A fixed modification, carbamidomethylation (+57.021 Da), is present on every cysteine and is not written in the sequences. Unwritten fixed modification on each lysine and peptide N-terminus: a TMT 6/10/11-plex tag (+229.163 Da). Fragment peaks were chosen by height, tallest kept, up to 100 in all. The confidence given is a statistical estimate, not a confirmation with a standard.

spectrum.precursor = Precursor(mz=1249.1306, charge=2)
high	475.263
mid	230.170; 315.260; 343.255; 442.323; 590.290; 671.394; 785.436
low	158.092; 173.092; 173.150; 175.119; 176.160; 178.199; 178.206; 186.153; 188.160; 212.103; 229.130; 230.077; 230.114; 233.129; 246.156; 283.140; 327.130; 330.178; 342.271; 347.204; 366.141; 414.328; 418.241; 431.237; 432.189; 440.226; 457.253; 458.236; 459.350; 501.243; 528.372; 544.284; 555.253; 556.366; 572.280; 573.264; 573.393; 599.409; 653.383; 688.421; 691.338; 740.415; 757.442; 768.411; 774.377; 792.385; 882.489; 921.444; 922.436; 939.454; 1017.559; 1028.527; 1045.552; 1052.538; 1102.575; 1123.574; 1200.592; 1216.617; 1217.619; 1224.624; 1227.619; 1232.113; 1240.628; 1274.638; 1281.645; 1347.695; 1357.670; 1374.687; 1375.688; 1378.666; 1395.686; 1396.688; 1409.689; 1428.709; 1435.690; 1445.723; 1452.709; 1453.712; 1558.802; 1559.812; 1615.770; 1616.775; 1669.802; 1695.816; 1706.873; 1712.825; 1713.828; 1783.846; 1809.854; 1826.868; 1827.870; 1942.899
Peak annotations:
y1-17	158.092
int. TA	173.092
y1	175.119
int. NP	212.103
y2-17	229.130
int. ND	230.077
int. GTA	230.114
whole tag	230.170
y2	246.156
a1	315.260
int. DNP	327.130
y3-17	330.178
b1	343.255
y3	347.204
a2	414.328
y4	418.241
int. NPYG	432.189
b2	442.323
y5-18	457.253
y5-17	458.236
y5	475.263
a3	528.372
b3	556.366
y6-18	572.280
y6-17	573.264
y6	590.290
b4-18	653.383
b4	671.394
y7	691.338
a5	757.442
b5-17	768.411
y8-18	774.377
b5	785.436
y8	792.385
b6	882.489
y9-18	921.444
y9-17	922.436
y9	939.454
a7	1017.559
b7-17	1028.527
b7	1045.552
y10	1052.538
b8	1102.575
y11	1123.574
b9	1216.617
b9 13C	1217.619
y12	1224.624
parent-17^2	1240.628
y13	1281.645
b11-17	1357.670
b11	1374.687
b11 13C	1375.688
y14-17	1378.666
y14	1395.686
y14 13C	1396.688
b12-17	1428.709
y15-17	1435.690
b12	1445.723
y15	1452.709
y15 13C	1453.712
b13	1558.802
y16	1615.770
y16 13C	1616.775
y17	1712.825
y18-17	1809.854
y18	1826.868
Interpretation: IVNDNPYGNGTAIFTTN[Deamidated]GATAR 99%
Explained intensity: 84%
Cleavages seen: 21 of 21
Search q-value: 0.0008
Protein: Methylmalonate-semialdehyde/malonate-semialdehyde dehydrogenase [acylating], mitochondrial (Aldh6a1, Q9EQ20)
Taxon: Mus musculus
Neutral mass: 2496.247 Da
Order not fixed by the main ion series: none

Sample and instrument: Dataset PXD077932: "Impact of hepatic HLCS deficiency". The sample under study is from Mus musculus. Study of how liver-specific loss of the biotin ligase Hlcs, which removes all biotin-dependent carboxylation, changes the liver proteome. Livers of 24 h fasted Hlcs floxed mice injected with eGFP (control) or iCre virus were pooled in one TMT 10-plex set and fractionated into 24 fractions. Experimental condition: run type: fraction series; material: liver; genotype: Hlcs floxed; time: 24 h fasted; tmt mix: eGFP-injected control and iCre-injected Hlcs liver knockout; fraction: 2. The protease used was trypsin. Fragment spectra were generated by HCD and measured on Orbitrap Fusion Lumos.